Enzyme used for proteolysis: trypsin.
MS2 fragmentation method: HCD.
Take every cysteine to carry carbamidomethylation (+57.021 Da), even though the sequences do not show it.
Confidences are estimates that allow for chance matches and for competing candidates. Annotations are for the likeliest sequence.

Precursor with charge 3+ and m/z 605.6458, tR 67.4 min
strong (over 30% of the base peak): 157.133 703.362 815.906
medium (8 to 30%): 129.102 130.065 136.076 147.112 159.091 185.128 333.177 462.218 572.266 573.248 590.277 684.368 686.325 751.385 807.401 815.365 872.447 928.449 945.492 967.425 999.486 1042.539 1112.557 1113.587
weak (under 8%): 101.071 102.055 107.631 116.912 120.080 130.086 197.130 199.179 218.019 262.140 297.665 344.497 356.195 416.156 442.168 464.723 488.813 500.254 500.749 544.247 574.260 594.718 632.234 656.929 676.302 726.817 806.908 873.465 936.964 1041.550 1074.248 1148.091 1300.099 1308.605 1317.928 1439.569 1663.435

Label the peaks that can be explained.
147.11 → y1
262.14 → y2
333.18 → y3
462.22 → y4
590.28 → y5
703.36 → y6
945.49 → y8
751.39 → y12++
815.91 → y13++
872.45 → y14++
185.13 → b2
684.37 → b6
999.49 → b8
129.10 → y1-H2O
130.09 → y1-NH3
572.27 → y5-H2O
573.25 → y5-NH3
806.91 → y13-H2O++
807.40 → y13-NH3++
157.13 → a2
101.07 → imm Q
102.06 → imm E
159.09 → imm W

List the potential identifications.
ALEDRVWELLQEADK (confidence 99%)